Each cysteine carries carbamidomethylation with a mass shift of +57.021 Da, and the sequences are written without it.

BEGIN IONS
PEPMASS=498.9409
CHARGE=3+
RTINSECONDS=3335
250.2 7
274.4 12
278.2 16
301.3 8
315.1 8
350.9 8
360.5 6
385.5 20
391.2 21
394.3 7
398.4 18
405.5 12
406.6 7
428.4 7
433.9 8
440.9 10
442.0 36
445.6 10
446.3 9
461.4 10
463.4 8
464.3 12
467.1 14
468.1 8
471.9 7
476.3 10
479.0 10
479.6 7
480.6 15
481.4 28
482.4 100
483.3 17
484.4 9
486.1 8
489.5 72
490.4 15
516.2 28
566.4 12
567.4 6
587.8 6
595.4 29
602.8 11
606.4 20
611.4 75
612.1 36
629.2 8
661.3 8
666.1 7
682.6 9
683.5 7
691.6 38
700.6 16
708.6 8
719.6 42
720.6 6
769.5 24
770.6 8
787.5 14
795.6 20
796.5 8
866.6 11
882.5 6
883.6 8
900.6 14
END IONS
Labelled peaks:
  274.4 b2
  350.9 b6++
  385.5 y3 or b7-H2O++
  394.3 b7++
  398.4 y7++
  433.9 y8++
  442.0 b8-H2O++
  464.3 y4-H2O
  482.4 y4
  483.3 y4 iso1
  516.2 b4
  595.4 y5
  606.4 b11++
  611.4 y11++ or b5-H2O
  691.6 y12++
  700.6 b6
  708.6 y6
  769.5 b7-H2O
  770.6 b7-H2O iso1
  787.5 b7
  795.6 y7
  796.5 y7 iso1
  866.6 y8
  882.5 b8-H2O
  900.6 b8
Ranking:
* LCNQIASLLPTHK (very high, 99%)
Modifications: only the fixed ones
Molecular formula: C65H111N19O19S
Intensity explained: 52%
Cleavages seen: 9 of 12
Protein: Sacsin (Sacs, Q9JLC8)
Location: 890-902
Taxon: Mus musculus
Measured neutral mass: 1493.801 Da

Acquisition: Taxon: Mus musculus. Experimental condition: run type: fraction series; material: brain; extract: whole proteome, in-gel tryptic digest; fraction: 1. The sample was digested using trypsin. Data were collected with CID fragmentation on LTQ Orbitrap. Fragments were measured at unit resolution, so match them within 0.5 m/z.